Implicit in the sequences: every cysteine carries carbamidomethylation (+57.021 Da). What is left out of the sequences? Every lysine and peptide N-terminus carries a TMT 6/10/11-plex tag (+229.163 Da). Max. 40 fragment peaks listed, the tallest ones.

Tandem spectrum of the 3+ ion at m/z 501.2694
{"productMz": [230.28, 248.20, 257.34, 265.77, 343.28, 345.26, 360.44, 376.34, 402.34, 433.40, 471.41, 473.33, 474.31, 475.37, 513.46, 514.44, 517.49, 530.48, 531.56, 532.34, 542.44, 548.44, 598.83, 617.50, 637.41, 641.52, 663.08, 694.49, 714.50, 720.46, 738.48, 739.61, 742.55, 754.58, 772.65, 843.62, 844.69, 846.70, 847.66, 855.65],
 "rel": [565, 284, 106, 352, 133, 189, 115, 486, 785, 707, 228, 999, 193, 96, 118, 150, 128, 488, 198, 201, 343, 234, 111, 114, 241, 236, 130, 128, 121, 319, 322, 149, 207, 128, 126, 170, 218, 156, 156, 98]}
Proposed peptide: DEYTFSPGK
Est. probability: 99%
Mods: only the fixed ones | Molecular formula: C63[13C]8H106N12[15N]2O21 | Calculated monoisotopic mass: 1500.7866 Da | Precursor error: -0.2 ppm | Share of listed intensity explained: 36% | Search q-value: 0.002 | From protein: DNA topoisomerase 2-beta (TOP2B, Q02880) | Position in protein: 1419-1427
Annotation: 376.34 y1; 433.40 y2; 530.48 y3; 265.77 y3++; 617.50 y4; 345.26 b1; 637.41 b3; 738.48 b4; 513.46 y3-NH3; 720.46 b4-H2O; 531.56 y3 iso1; 739.61 b4 iso1

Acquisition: Taxon: Homo sapiens. Proteins were subjected to digestion with trypsin. Spectra from Orbitrap Fusion, fragmentation method HCD. Fragment tolerance: 0.5 m/z.